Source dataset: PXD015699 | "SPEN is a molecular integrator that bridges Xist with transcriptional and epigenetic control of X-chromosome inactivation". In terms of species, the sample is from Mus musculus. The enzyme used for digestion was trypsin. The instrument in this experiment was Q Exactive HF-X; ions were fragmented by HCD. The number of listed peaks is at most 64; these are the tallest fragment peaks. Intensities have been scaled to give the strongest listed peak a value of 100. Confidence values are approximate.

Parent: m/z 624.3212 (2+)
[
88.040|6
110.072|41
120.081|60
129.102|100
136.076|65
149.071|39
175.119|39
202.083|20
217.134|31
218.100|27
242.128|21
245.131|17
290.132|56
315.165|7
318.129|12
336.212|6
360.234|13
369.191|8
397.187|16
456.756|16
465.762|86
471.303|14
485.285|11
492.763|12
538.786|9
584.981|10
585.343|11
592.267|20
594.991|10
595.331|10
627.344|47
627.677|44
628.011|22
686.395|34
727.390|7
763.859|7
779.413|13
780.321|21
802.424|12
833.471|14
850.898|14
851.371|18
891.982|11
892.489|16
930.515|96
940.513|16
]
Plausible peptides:
* WMPFTNPARK	confident
Formula: C58H86N16O13S; Backbone bonds with an ion: 5 of 9; Source protein: DNA methyltransferase 1-associated protein 1 (Dmap1, Q9JI44); Location: 97-106; Species: Mus musculus; Measured neutral mass: 1246.628 Da
Ions assigned: 120.081 -> imm(F) | 129.102 -> y1-H2O | 290.132 -> a2 | 318.129 -> b2 | 456.756 -> y8-H2O++ | 465.762 -> y8++ | 471.303 -> y4 | 585.343 -> y5 | 686.395 -> y6 | 833.471 -> y7 | 930.515 -> y8